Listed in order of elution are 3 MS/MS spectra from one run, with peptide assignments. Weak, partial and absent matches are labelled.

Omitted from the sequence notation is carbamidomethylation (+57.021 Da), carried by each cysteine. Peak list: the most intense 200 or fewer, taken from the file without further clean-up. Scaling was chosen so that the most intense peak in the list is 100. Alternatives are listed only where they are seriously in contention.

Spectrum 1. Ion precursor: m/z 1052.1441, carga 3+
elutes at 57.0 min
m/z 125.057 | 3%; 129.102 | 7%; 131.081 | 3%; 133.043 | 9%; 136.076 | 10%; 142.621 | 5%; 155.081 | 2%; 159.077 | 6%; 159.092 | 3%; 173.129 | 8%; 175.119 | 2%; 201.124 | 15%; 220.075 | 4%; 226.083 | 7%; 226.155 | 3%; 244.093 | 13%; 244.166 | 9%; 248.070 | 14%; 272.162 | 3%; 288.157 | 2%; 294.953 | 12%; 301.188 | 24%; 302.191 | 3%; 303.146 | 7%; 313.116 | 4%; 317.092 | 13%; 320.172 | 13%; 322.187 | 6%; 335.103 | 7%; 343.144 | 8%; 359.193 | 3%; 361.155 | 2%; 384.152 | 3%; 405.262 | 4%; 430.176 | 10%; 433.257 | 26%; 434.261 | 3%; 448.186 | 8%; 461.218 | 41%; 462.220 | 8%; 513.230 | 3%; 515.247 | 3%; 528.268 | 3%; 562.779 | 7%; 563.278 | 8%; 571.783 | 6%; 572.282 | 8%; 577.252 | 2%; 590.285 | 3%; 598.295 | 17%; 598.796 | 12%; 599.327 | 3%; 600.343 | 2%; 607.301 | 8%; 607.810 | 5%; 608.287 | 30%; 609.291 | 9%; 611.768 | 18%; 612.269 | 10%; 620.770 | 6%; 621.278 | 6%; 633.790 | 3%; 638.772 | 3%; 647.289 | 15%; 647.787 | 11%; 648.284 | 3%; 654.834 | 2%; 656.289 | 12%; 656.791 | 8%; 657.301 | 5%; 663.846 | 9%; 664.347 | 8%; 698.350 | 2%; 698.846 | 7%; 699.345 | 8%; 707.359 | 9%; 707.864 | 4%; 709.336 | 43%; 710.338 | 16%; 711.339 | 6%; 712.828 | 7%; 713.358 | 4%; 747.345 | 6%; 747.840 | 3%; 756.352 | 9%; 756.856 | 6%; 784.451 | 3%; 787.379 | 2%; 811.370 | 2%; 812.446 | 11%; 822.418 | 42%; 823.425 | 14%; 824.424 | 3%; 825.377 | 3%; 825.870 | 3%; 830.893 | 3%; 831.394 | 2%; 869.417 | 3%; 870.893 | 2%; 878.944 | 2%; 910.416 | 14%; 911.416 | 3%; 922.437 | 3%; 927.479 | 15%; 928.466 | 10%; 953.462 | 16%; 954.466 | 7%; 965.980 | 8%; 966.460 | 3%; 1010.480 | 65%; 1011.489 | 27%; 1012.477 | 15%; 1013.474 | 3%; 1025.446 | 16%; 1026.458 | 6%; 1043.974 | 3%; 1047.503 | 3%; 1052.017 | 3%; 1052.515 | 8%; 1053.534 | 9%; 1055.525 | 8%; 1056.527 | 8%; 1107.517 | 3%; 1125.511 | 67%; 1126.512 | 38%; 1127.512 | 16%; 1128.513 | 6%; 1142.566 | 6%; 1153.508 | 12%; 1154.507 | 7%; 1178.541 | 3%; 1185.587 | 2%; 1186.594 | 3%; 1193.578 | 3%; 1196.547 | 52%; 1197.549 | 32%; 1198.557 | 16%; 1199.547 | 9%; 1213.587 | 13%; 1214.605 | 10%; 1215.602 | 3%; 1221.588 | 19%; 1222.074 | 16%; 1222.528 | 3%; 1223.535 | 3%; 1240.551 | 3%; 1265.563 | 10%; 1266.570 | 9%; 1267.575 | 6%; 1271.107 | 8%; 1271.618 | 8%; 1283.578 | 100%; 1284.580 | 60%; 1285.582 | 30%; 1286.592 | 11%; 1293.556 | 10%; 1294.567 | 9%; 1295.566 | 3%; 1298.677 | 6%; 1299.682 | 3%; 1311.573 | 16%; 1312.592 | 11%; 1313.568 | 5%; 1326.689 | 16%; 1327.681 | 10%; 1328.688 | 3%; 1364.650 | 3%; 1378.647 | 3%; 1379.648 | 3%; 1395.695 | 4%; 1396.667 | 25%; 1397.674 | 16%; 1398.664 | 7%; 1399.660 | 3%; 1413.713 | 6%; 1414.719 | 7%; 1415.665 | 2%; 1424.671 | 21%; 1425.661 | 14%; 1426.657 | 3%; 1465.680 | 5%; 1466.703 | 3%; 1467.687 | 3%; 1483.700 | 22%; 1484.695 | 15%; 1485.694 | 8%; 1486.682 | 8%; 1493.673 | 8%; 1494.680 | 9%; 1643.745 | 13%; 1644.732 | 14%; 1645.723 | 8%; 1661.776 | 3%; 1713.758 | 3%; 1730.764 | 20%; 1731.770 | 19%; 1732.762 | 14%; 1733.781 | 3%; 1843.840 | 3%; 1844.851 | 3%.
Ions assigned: 244.166 -> y2, 301.188 -> y3, 461.218 -> y4, 608.287 -> y5, 709.336 -> y6, 822.418 -> y7, 953.462 -> y8, 1010.480 -> y9, 1125.511 -> y10, 1196.547 -> y11, 1283.578 -> y12, 1396.667 -> y13, 1483.700 -> y14, 1643.745 -> y15, 1730.764 -> y16, 1843.840 -> y17, 320.172 -> b2, 433.257 -> b3, 910.416 -> b7, 1025.446 -> b8, 513.230 -> b8^2, 1153.508 -> b9, 577.252 -> b9^2, 1240.551 -> b10, 620.770 -> b10^2, 1311.573 -> b11, 656.289 -> b11^2, 1424.671 -> b12, 712.828 -> b12^2, 756.352 -> b13^2, 129.102 -> y1-H2O, 226.155 -> y2-H2O, 1178.541 -> y11-H2O, 1265.563 -> y12-H2O, 1378.647 -> y13-H2O, 1465.680 -> y14-H2O, 1312.592 -> y25-H3PO4^2, 303.146 -> b2-NH3, 599.327 -> b5-H3PO4, 812.446 -> b7-H3PO4, 927.479 -> b8-H3PO4, 1055.525 -> b9-H3PO4, 528.268 -> b9-H3PO4^2, 1142.566 -> b10-H3PO4, 1222.528 -> b10-H2O, 571.783 -> b10-H3PO4^2, 611.768 -> b10-H2O^2, 1213.587 -> b11-H3PO4, 1293.556 -> b11-H2O, 607.301 -> b11-H3PO4^2, 647.289 -> b11-H2O^2, 1326.689 -> b12-H3PO4, 663.846 -> b12-H3PO4^2, 1413.713 -> b13-H3PO4, 1493.673 -> b13-H2O, 1494.680 -> b13-NH3, 707.359 -> b13-H3PO4^2, 747.345 -> b13-H2O^2, 787.379 -> b14-H3PO4^2, 830.893 -> b15-H3PO4^2, 966.460 -> b18-H3PO4^2, 405.262 -> a3, 131.081 -> int. SA-CO, 155.081 -> int. GP, 159.077 -> int. SA, 173.129 -> int. LS-CO, 201.124 -> int. LS, 220.075 -> int. SC-CO, 244.093 -> int. DQ, 248.070 -> int. SC, 272.162 -> int. SAL, 288.157 -> int. SLS, 317.092 -> int. SCS-H2O, 335.103 -> int. SCS, 343.144 -> int. LSC-H2O, 359.193 -> int. SALS, 361.155 -> int. LSC, 448.186 -> int. LSCS, 133.043 -> immonium C(cam), 136.076 -> immonium Y, 302.191 -> y3 iso1, 434.261 -> b3 iso1, 462.220 -> y4 iso1, 572.282 -> b10-H3PO4^2 iso1, 609.291 -> y5 iso1, 612.269 -> b10-H2O^2 iso1, 621.278 -> b10^2 iso1, 647.787 -> b11-H2O^2 iso1, 648.284 -> b11-H2O^2 iso2, 656.791 -> b11^2 iso1, 664.347 -> b12-H3PO4^2 iso1, 707.864 -> b13-H3PO4^2 iso1, 710.338 -> y6 iso1, 711.339 -> y6 iso2, 747.840 -> b13-H2O^2 iso1, 756.856 -> b13^2 iso1, 823.425 -> y7 iso1, 824.424 -> y7 iso2, 831.394 -> b15-H3PO4^2 iso1, 911.416 -> b7 iso1, 954.466 -> y8 iso1, 1011.489 -> y9 iso1, 1026.458 -> b8 iso1, 1056.527 -> b9-H3PO4 iso1, 1126.512 -> y10 iso1, 1127.512 -> y10 iso2, 1128.513 -> y10 iso3, 1154.507 -> b9 iso1, 1197.549 -> y11 iso1, 1198.557 -> y11 iso2, 1223.535 -> b10-H2O iso1, 1266.570 -> y12-H2O iso1, 1267.575 -> y12-H2O iso2, 1284.580 -> y12 iso1, 1285.582 -> y12 iso2, 1286.592 -> y12 iso3, 1294.567 -> b11-H2O iso1, 1295.566 -> b11-H2O iso2, 1379.648 -> y13-H2O iso1, 1397.674 -> y13 iso1, 1414.719 -> b13-H3PO4 iso1, 1484.695 -> y14 iso1, 1485.694 -> y14 iso2, 1731.770 -> y16 iso1, 1732.762 -> y16 iso2, 1844.851 -> y17 iso1
Shortlist:
  YRLPS[Phospho]NVDQSALSCSLSADGMLTFCGPK [95%]
Bonds covered: 22 of 27
From protein: Alpha-crystallin A chain (CRYAA, P02489)
Species: Homo sapiens
Neutral mass: 3153.410 Da
Residues whose order the peaks leave open: Y1-R2, P4-V7, P27-K28

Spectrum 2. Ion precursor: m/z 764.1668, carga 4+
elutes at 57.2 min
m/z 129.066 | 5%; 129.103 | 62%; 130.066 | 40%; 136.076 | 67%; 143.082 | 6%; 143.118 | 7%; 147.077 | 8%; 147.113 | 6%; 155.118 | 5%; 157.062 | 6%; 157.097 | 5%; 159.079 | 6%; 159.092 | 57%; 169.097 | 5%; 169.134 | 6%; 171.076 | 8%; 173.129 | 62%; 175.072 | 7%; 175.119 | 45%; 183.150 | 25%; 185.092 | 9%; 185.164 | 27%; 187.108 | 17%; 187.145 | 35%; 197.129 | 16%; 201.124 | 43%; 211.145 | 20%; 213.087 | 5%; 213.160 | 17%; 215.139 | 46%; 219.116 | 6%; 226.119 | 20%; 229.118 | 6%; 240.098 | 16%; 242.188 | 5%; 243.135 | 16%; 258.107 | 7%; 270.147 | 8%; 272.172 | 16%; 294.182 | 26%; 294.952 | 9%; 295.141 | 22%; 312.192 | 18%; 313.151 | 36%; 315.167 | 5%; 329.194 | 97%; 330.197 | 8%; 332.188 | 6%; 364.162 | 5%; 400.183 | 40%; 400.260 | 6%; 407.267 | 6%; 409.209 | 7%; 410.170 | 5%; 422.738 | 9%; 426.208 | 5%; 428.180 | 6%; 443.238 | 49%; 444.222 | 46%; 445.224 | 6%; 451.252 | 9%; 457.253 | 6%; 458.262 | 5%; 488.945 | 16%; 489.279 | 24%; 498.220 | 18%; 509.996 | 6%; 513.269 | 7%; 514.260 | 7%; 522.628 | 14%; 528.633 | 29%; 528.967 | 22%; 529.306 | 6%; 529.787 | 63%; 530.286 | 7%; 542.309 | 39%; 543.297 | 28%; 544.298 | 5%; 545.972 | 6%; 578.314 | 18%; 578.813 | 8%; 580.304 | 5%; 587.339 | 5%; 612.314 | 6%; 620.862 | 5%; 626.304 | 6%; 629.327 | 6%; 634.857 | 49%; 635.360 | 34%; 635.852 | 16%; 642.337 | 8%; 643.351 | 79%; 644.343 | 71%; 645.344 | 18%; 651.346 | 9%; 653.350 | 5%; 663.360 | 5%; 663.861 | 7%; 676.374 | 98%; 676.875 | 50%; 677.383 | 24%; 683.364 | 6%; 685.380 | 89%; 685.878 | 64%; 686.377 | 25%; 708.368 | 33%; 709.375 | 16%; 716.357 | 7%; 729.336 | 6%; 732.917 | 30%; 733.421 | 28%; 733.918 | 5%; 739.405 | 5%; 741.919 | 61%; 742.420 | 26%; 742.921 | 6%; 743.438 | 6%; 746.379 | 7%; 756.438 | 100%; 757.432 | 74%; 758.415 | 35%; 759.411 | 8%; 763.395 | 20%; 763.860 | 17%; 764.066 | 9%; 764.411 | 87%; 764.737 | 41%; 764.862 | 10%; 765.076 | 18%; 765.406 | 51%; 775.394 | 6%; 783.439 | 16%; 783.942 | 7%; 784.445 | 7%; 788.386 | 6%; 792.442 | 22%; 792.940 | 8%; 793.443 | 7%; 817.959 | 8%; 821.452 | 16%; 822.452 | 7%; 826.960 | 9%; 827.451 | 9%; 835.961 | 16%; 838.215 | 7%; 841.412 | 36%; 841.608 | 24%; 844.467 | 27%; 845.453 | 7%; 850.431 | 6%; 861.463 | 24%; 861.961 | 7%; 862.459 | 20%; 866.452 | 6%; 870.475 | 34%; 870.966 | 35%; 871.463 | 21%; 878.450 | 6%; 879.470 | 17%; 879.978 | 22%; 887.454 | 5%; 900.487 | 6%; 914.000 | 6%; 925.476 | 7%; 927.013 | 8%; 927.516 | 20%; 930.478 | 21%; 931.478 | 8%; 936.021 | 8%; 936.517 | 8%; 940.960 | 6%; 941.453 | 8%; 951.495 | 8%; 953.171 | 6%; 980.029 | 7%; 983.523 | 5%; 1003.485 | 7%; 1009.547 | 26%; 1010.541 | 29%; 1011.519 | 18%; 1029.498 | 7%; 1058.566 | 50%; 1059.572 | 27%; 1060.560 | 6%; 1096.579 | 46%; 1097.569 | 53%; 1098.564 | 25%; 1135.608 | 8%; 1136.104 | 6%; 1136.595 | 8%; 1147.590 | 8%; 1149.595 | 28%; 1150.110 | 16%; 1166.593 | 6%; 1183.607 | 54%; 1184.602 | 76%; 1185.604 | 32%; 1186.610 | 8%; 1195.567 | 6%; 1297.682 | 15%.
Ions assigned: 175.119 -> y1, 272.172 -> y2, 329.194 -> y3, 443.238 -> y4, 542.309 -> y5, 643.351 -> y6, 756.438 -> y7, 1009.547 -> y10, 1096.579 -> y11, 1183.607 -> y12, 844.467 -> b7, 422.738 -> b7^2, 1058.566 -> b9, 529.787 -> b9^2, 578.314 -> b10^2, 634.857 -> b11^2, 685.380 -> b12^2, 457.253 -> b12^3, 741.919 -> b13^2, 792.442 -> b14^2, 528.633 -> b14^3, 835.961 -> b15^2, 879.470 -> b16^2, 936.021 -> b17^2, 1149.595 -> b22^2, 426.208 -> y4-NH3, 739.405 -> y7-NH3, 1166.593 -> y12-NH3, 683.364 -> y14-H2O^2, 827.451 -> b7-NH3, 676.374 -> b12-H2O^2, 732.917 -> b13-H2O^2, 783.439 -> b14-H2O^2, 826.960 -> b15-H2O^2, 870.475 -> b16-H2O^2, 870.966 -> b16-NH3^2, 927.013 -> b17-H2O^2, 927.516 -> b17-NH3^2, 1297.682 -> b25-NH3^2, 129.103 -> int. GV-CO, 147.077 -> int. SS-CO, 157.062 -> int. SS-H2O, 157.097 -> int. GV, 169.097 -> int. PA, 173.129 -> int. SL-CO, 175.072 -> int. SS, 183.150 -> int. IP-CO, 185.092 -> int. DP-CO, 185.164 -> int. VL-CO, 187.145 -> int. LT-CO, 197.129 -> int. LT-H2O, 201.124 -> int. SL, 211.145 -> int. IP, 213.087 -> int. DP, 213.160 -> int. VL, 215.139 -> int. LT, 294.182 -> int. PLT-H2O, 312.192 -> int. PLT, 315.167 -> int. TVN, 498.220 -> int. PADVD, 136.076 -> immonium Y, 330.197 -> y3 iso1, 528.967 -> b14^3 iso1, 529.306 -> b14^3 iso2, 530.286 -> b9^2 iso1, 578.813 -> b10^2 iso1, 635.360 -> b11^2 iso1, 676.875 -> b12-H2O^2 iso1, 677.383 -> b12-H2O^2 iso2, 685.878 -> b12^2 iso1, 686.377 -> b12^2 iso2, 733.421 -> b13-H2O^2 iso1, 733.918 -> b13-H2O^2 iso2, 742.420 -> b13^2 iso1, 742.921 -> b13^2 iso2, 783.942 -> b14-H2O^2 iso1, 784.445 -> b14-H2O^2 iso2, 792.940 -> b14^2 iso1, 793.443 -> b14^2 iso2, 871.463 -> b16-NH3^2 iso1, 879.978 -> b16^2 iso1, 936.517 -> b17^2 iso1, 1059.572 -> b9 iso1, 1184.602 -> y12 iso1, 1185.604 -> y12 iso2, 1186.610 -> y12 iso3
Shortlist:
  KYRIPADVDPLTITSSLSSD[Dehydrated]GVLTVNGPR [80%]
  KYRIPADVDPLTITSSLSS[Dehydrated]DGVLTVNGPR [5%]
Too few site-determining ions to place the modification firmly.
From protein: Alpha-crystallin B chain (CRYAB, P02511)
Species: Homo sapiens
Neutral mass: 3052.638 Da

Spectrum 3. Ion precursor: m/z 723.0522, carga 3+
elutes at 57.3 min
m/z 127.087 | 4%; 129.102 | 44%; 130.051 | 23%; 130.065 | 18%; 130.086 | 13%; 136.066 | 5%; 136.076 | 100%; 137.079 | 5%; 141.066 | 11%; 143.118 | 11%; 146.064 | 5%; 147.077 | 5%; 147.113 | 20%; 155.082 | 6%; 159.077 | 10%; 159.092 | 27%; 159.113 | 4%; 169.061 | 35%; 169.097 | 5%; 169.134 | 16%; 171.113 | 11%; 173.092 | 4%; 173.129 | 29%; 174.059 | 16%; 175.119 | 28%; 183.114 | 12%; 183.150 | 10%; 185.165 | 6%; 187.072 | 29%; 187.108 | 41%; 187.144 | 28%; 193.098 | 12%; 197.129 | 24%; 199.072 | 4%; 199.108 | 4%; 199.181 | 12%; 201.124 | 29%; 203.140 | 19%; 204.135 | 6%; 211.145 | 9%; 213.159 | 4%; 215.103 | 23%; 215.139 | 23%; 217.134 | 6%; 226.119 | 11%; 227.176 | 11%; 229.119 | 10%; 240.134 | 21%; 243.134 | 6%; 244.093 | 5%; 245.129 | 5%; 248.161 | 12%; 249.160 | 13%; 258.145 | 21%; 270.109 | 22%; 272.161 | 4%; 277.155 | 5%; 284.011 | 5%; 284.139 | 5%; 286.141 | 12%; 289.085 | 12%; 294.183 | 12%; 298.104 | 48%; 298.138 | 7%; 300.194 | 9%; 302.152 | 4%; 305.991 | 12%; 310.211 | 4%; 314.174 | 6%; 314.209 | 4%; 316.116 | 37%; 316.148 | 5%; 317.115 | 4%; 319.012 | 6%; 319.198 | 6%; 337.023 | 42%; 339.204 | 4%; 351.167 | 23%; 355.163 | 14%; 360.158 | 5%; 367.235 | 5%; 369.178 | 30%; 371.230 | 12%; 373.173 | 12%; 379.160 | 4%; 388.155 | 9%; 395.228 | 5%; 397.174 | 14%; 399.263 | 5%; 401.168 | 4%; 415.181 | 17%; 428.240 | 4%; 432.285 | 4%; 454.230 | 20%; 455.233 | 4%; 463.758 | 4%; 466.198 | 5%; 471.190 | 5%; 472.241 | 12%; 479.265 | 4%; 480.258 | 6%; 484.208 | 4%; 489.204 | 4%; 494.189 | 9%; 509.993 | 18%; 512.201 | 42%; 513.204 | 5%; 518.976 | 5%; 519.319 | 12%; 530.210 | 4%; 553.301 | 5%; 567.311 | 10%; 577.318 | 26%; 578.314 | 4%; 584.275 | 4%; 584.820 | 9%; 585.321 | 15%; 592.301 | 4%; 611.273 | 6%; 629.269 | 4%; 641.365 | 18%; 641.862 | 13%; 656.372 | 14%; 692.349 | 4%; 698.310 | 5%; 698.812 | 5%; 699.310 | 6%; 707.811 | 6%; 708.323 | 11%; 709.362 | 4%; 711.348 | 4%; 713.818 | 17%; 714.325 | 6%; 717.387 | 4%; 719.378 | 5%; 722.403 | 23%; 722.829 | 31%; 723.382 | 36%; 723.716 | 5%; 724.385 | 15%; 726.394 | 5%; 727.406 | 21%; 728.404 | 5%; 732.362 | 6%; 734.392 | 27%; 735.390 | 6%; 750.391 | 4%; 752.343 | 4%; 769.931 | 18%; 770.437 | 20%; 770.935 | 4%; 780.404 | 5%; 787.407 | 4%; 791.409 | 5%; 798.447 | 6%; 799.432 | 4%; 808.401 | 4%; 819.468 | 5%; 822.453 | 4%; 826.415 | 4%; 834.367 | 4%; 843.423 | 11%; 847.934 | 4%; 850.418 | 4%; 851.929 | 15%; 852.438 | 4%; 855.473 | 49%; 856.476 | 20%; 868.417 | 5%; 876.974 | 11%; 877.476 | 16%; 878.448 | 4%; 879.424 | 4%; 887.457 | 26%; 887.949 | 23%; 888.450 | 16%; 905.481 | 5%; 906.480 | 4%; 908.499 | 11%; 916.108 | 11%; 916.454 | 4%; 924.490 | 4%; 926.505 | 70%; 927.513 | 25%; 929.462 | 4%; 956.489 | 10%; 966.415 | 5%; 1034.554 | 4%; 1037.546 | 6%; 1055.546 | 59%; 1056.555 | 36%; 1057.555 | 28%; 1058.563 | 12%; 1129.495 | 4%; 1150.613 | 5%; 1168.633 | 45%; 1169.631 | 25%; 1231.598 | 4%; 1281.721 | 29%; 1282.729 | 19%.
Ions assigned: 147.113 -> y1, 248.161 -> y2, 319.198 -> y3, 432.285 -> y4, 519.319 -> y5, 656.372 -> y6, 727.406 -> y7, 798.447 -> y8, 855.473 -> y9, 428.240 -> y9^2, 926.505 -> y10, 463.758 -> y10^2, 1055.546 -> y11, 1168.633 -> y12, 584.820 -> y12^2, 1281.721 -> y13, 641.365 -> y13^2, 769.931 -> y16^2, 819.468 -> y17^2, 876.974 -> y18^2, 187.072 -> b2, 316.116 -> b3, 415.181 -> b4, 530.210 -> b5, 868.417 -> b18^2, 129.102 -> y1-H2O, 130.086 -> y1-NH3, 908.499 -> y10-H2O, 1037.546 -> y11-H2O, 1150.613 -> y12-H2O, 169.061 -> b2-H2O, 298.104 -> b3-H2O, 397.174 -> b4-H2O, 512.201 -> b5-H2O, 611.273 -> b6-H2O, 159.077 -> a2, 240.134 -> int. VAS-H2O, 258.145 -> int. VAS, 272.161 -> int. SLA, 286.141 -> int. GQ[Deamidated]V, 300.194 -> int. SVL, 371.230 -> int. ASVL, 373.173 -> int. DVAS, 401.168 -> int. GQ[Deamidated]VD, 513.204 -> b5-H2O iso1, 641.862 -> y13^2 iso1, 728.404 -> y7 iso1, 770.437 -> y16^2 iso1, 770.935 -> y16^2 iso2, 856.476 -> y9 iso1, 877.476 -> y18^2 iso1, 927.513 -> y10 iso1, 1056.555 -> y11 iso1, 1057.555 -> y11 iso2, 1058.563 -> y11 iso3, 1169.631 -> y12 iso1, 1282.729 -> y13 iso1
Shortlist:
  EGQ[Deamidated]VDVASVLLEAGAAHSLATK [99%]
Bonds covered: 18 of 21
From protein: Ankyrin-2 (ANK2, Q01484)
Species: Homo sapiens
Neutral mass: 2166.135 Da
Residues whose order the peaks leave open: E1-G2, A7-V9

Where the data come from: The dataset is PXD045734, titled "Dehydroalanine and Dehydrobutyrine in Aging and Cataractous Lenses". The sample was sourced from Homo sapiens. Sample details: material: lens fiber cells; extract: urea-insoluble fraction; lens region: inner nucleus. Proteins were subjected to digestion with trypsin. The peptide ions were fragmented by HCD; the mass spectrometer was Q Exactive.